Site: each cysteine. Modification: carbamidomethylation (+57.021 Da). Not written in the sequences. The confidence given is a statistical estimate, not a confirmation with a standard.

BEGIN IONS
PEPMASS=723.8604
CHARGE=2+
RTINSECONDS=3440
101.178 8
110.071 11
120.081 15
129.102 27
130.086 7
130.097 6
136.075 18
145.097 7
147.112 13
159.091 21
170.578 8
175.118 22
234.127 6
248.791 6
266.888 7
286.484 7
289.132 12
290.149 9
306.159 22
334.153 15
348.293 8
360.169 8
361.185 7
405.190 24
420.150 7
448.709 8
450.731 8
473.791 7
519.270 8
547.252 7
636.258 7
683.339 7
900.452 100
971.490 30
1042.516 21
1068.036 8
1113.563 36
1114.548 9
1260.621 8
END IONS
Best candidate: WFAAAPTSTQPNR
Probability correct: 99%
Next best: n/a
Chemical formula: C65H95N19O19 | Mass error: +0.7 ppm | Explained intensity: 60% | Cleavages seen: 6 of 12 | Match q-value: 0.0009 | Species: Marchantia polymorpha | Precursor neutral mass: 1445.706 Da
Peak annotations: [(175.12, "y1+"), (900.45, "y8+"), (450.73, "y8++"), (971.49, "y9+"), (1042.52, "y10+"), (1113.56, "y11+"), (1260.62, "y12+"), (334.15, "b2+"), (405.19, "b3+"), (306.16, "a2+"), (290.15, "int. FAA"), (361.19, "int. FAAA"), (120.08, "F immonium"), (159.09, "W immonium")]

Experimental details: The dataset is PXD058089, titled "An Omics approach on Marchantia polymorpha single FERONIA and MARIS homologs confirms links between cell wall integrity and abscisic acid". Source species: Marchantia polymorpha. Sample conditions: run type: fraction series; material: thallus with rhizoids; pooled conditions: Tak-1, Tak-2, Mpfer-1, Mpmri-1; extract: strong cation exchange fractionation; fraction: SCX fraction 8. Digestion protease: trypsin. MS instrument: Q Exactive Plus | fragmentation: HCD.